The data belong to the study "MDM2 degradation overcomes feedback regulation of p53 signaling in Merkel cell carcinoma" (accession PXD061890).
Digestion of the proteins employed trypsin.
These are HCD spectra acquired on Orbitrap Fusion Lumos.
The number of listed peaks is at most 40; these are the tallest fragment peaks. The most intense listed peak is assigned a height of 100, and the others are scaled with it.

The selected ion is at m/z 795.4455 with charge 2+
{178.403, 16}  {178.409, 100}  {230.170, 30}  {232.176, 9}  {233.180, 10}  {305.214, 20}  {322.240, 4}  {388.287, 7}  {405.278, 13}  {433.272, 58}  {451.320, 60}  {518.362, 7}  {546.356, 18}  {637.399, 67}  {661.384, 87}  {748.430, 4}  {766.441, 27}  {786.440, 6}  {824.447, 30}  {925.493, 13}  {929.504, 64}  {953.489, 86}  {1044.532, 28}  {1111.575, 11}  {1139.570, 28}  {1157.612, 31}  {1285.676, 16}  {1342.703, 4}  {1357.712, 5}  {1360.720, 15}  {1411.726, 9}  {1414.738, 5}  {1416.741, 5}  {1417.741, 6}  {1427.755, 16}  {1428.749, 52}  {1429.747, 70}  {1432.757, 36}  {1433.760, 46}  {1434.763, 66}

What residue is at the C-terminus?
Lysine [K].

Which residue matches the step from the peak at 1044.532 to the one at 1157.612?
With a residue mass of 113.084, leucine or isoleucine (L/I) matches the gap of 113.080.

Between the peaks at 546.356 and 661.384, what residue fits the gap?
With a residue mass of 115.027, aspartate (D) matches the gap of 115.028.

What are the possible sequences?
(+304.21)-QLDYEWK(+304.21)
Certainty: very strong
Other contenders: none

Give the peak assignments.
tag ion = 305.214 | a1 = 405.278 | b1 = 433.272 | y1 = 451.320 | a2 = 518.362 | b2 = 546.356 | y2 = 637.399 | b3 = 661.384 | y3-H2O = 748.430 | y3 = 766.441 | prec-H2O²⁺ = 786.440 | b4 = 824.447 | a5 = 925.493 | y4 = 929.504 | b5 = 953.489 | y5 = 1044.532 | a6 = 1111.575 | b6 = 1139.570 | y6 = 1157.612

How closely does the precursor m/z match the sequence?
The mass error is +1.1 ppm, as the calculated m/z is 795.4446.

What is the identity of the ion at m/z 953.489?
You are looking at b5 at m/z 953.489, which corresponds to the first 5 residues (QLDYE), charge 1+.

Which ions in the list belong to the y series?
y1, y2, y3, y4, y5 and y6.